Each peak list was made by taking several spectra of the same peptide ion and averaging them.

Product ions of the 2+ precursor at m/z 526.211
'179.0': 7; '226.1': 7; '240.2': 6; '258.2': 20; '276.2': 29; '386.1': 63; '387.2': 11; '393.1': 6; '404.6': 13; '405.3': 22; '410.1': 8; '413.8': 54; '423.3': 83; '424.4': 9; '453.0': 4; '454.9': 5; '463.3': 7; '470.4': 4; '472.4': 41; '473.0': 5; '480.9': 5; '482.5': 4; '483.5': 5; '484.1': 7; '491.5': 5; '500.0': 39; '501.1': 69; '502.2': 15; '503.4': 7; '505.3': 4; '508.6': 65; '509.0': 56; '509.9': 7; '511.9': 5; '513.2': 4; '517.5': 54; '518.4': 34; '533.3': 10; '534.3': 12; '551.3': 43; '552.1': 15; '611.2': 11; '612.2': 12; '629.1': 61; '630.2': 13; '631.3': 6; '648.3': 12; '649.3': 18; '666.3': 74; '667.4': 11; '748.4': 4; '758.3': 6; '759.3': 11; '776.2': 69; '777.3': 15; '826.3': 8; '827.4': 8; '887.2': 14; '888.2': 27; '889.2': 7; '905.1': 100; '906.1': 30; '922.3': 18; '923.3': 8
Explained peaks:
- 276.2: y2 +EK
- 423.3: y3 +F
- 551.3: y4 +Q
- 666.3: y5 +D
- 826.3: y6 +C(cam)
- 413.8: y6^2
- 226.1: b2 +Q(pyro)N
- 386.1: b3 +C(cam)
- 501.1: b4 +D
- 629.1: b5 +Q
- 776.2: b6 +F
- 905.1: b7 +E
- 258.2: y2-H2O
- 533.3: y4-H2O
- 534.3: y4-NH3
- 648.3: y5-H2O
- 649.3: y5-NH3
- 922.3: y7-H2O
- 484.1: b4-NH3
- 611.2: b5-H2O
- 612.2: b5-NH3
- 758.3: b6-H2O
- 759.3: b6-NH3
- 887.2: b7-H2O
- 888.2: b7-NH3
- 517.5: prec-H2O^2
- 387.2: b3 iso1
- 424.4: y3 iso1
- 502.2: b4 iso1
- 630.2: b5 iso1
- 667.4: y5 iso1
- 777.3: b6 iso1
- 889.2: b7-NH3 iso1
- 906.1: b7 iso1
- 923.3: y7-H2O iso1
Best candidate: Q(pyro)NC(cam)DQFEK (prob. 0.99)
Molecular formula: C43H62N12O17S | Matched intensity: 72% | Backbone bonds with an ion: 6 of 7 | From protein: Albumin (ALB, P02769) | Species: Bos taurus

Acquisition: Source species: Bos taurus. Method used for fragmentation: CID. The fragment scans are low resolution (about ±0.5 m/z).